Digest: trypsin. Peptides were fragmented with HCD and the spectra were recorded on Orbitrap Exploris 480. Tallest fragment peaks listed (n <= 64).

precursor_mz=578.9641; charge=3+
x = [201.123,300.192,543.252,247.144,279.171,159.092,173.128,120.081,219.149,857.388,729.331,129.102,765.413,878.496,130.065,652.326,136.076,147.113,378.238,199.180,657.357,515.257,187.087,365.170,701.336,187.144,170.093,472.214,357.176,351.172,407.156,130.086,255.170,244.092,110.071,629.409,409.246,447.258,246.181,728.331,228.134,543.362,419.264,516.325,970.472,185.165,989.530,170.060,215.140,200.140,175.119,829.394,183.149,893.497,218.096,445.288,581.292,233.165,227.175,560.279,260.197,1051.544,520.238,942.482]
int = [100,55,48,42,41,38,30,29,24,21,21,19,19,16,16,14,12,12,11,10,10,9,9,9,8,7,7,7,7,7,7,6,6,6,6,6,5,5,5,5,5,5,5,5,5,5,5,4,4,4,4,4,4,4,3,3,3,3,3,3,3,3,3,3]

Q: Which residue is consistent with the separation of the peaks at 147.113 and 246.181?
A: The spacing of 99.068 matches valine (V), whose residue mass is 99.068.

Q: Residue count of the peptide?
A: Residues: 14.

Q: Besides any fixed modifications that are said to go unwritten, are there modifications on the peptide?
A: Nope.

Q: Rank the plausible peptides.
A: DREAAWQLLNEYVK
Estimated confidence: firm
Alternative assignments: n/a

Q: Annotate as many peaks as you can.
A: y1-H2O (129.102); y1-NH3 (130.086); imm Y (136.076); y1 (147.113); imm W (159.092); y2 (246.181); int(LNE) (357.176); b6++ (365.170); int(NEY) (407.156); y3 (409.246); b4 (472.214); a5 (515.257); int(LNEY) (520.238); b5 (543.252); y5 (652.326); a6 (701.336); b6 (729.331); y6 (765.413); a7 (829.394); b7 (857.388); y7 (878.496); a8 (942.482); b8 (970.472); y8-NH3 (989.530)

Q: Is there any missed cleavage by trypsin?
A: The chain stayed uncut after R2, which makes 1.

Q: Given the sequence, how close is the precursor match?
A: Theoretical m/z 578.9652; mass error -1.8 ppm.

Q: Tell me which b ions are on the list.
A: b4, b5, b6, b7 and b8.

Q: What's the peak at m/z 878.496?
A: Ion y7 is the peak at m/z 878.496: the last 7 residues (LLNEYVK), charge 1+.